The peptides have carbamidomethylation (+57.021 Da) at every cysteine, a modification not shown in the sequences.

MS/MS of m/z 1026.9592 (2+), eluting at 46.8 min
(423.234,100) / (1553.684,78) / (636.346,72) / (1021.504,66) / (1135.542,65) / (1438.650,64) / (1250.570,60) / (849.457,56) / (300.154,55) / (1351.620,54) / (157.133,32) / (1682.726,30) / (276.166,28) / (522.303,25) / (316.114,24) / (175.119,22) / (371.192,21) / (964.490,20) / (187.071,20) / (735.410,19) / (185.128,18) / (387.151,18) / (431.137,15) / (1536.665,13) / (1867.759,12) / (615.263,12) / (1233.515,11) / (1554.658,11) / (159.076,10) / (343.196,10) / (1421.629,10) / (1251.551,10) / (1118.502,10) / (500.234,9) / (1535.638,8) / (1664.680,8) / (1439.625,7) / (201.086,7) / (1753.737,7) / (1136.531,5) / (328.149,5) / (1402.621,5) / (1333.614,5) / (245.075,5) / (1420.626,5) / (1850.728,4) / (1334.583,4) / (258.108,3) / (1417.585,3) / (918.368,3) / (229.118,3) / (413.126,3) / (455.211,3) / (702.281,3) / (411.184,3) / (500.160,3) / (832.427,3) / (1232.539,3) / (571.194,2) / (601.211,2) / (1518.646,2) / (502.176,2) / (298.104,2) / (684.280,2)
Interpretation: AIDAEDSTDNGDNVNVFTR
Confidence: firm, 99%
PTMs: none | Elemental formula: C83H129N25O36 | Theoretical neutral mass: 2051.9032 Da | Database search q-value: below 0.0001 | Species: Sordaria macrospora | Order taken from the database: A1-I2
Peaks accounted for:
423.234: y3
1553.684: y14
636.346: y5
1021.504: y9
1135.542: y10
1438.650: y13
1250.570: y11
849.457: y7
300.154: b3
1351.620: y12
157.133: a2
1682.726: y15
276.166: y2
522.303: y4
316.114: int(DAE)
175.119: y1
371.192: b4
964.490: y8
187.071: int(DA)
735.410: y6
185.128: b2
431.137: int(DAED)
1536.665: y14-NH3
615.263: b6
159.076: int(DA-CO)
343.196: a4
1421.629: y13-NH3
500.234: b5
201.086: int(AE)
1333.614: y12-H2O
245.075: int(ED)
1334.583: y12-NH3
918.368: b9
229.118: int(ID)
832.427: y7-NH3
298.104: int(DAE-H2O)
684.280: b7-H2O

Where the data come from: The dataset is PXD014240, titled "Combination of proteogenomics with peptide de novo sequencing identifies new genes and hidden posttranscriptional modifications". Species of origin: Sordaria macrospora. The sample: strain: R19027 (wild type); genotype: wild type; genome: PRJNA391581; material: mycelium; time: 7 days; medium: BMM liquid medium; method: trypsin digestion, pH 8. Proteins were digested with trypsin.